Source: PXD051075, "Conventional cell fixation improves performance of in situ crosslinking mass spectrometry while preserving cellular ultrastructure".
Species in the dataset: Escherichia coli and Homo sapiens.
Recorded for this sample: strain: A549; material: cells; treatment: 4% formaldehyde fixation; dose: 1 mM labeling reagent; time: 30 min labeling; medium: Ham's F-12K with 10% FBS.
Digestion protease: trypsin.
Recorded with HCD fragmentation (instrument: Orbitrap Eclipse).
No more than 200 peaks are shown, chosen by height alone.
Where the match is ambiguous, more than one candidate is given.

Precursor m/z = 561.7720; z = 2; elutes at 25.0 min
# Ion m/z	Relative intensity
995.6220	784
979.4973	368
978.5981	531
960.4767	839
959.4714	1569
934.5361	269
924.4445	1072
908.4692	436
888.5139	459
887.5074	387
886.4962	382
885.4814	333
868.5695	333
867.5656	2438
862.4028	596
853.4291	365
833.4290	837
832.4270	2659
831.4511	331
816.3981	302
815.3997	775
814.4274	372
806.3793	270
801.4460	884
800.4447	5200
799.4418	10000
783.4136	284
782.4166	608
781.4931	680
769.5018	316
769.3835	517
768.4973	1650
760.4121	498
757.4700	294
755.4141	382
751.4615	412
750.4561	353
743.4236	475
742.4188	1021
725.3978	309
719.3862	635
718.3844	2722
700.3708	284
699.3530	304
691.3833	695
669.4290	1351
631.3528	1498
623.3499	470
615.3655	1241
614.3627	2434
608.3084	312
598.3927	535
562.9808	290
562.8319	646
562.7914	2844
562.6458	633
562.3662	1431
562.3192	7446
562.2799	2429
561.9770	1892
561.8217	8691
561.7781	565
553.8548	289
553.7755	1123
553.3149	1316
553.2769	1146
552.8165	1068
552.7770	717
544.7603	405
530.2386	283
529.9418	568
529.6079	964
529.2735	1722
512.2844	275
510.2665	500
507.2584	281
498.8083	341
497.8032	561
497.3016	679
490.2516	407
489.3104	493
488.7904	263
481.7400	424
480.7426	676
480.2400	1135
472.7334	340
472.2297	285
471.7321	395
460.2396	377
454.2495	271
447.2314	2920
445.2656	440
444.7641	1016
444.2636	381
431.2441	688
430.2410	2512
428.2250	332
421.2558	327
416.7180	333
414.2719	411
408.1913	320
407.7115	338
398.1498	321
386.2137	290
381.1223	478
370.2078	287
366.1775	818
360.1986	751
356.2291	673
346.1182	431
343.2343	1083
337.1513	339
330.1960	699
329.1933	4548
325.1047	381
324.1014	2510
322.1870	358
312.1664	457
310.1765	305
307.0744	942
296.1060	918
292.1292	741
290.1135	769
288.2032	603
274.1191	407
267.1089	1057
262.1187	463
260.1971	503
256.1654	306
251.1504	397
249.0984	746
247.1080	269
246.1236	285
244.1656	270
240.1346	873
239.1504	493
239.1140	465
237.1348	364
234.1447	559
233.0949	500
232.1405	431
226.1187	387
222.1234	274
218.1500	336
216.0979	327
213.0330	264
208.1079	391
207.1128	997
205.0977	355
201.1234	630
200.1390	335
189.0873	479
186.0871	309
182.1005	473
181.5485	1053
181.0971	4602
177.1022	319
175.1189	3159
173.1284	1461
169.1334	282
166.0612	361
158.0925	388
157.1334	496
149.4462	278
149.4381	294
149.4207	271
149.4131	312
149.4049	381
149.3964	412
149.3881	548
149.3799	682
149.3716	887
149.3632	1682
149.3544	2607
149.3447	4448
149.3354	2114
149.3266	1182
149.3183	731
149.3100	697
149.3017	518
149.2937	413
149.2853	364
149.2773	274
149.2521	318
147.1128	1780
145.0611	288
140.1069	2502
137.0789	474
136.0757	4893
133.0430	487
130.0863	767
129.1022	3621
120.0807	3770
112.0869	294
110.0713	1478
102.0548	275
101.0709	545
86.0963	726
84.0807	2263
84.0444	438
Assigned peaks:
175.1189: y1
232.1405: y2
329.1933: y3
430.2410: y4
614.3627: y5
742.4188: y6
799.4418: y7
959.4714: y8
480.2400: y8++
324.1014: b2
381.1223: b3
158.0925: y1-NH3
312.1664: y3-NH3
207.1128: y4-NH3++
725.3978: y6-NH3
782.4166: y7-NH3
296.1060: a2
346.1182: int(C[+57.0215]GQ)
370.2078: int(GQK[+56.0262])
530.2386: int(C[+57.0215]GQK[+56.0262])
84.0444: immonium Q-NH3
101.0709: immonium Q
112.0869: immonium R-NH3
133.0430: immonium C(cam)
136.0757: immonium Y
137.0789: immonium Y iso1
325.1047: b2 iso1
330.1960: y3 iso1
431.2441: y4 iso1
480.7426: y8++ iso1
615.3655: y5 iso1
743.4236: y6 iso1
783.4136: y7-NH3 iso1
800.4447: y7 iso1
801.4460: y7 iso2
960.4767: y8 iso1
Suggested sequence: YC[+57.0215]GQK[+56.0262]TPGR, 0.90
Modified residues: carbamidomethylation on C2 and propionylation on K5; Intensity explained: 27%; Cleavages seen: 8 of 8; From protein: Neuropilin-1 (NRP1, O14786); Protein positions: 227-235; Neutral mass: 1121.529 Da